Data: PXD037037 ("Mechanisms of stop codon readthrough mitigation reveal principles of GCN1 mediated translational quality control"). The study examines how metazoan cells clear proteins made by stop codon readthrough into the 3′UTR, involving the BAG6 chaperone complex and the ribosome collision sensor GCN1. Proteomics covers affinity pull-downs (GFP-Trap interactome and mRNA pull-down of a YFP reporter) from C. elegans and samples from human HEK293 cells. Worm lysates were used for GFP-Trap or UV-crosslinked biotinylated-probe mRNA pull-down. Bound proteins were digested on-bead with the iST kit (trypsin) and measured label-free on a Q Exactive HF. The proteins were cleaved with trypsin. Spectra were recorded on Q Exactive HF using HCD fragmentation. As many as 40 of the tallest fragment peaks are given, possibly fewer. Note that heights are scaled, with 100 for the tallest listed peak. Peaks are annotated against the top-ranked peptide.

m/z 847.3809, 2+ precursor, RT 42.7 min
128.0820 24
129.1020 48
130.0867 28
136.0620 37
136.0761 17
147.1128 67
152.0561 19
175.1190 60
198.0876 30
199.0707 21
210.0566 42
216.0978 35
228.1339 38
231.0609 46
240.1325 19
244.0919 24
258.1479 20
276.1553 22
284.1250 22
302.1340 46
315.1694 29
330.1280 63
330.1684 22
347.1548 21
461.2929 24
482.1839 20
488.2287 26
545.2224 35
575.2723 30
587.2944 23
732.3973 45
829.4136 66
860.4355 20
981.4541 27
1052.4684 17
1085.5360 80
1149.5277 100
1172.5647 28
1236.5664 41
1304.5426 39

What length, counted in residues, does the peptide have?
16 amino acid residues.

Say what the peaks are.
147.1128 y(1) +K, 488.2287 y(4) +GM(ox)H, 981.4541 y(9), 1052.4684 y(10) +A, 1149.5277 y(11) +P, 575.2723 y(11)++, 1236.5664 y(12) +S, 231.0609 b(2) +DD, 330.1280 b(3) +V, 545.2224 b(5) +QS, 129.1020 y(1)-H2O, 130.0867 y(1)-NH3, 587.2944 y(5)-CH4SO, 1085.5360 y(11)-CH4SO, 1172.5647 y(12)-CH4SO, 302.1340 a(3), 198.0876 internal AGS-H2O, 216.0978 internal AGS, 136.0761 immonium Y

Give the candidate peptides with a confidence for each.
1. DDVQSPAGSSVYGM(ox)HK - almost certain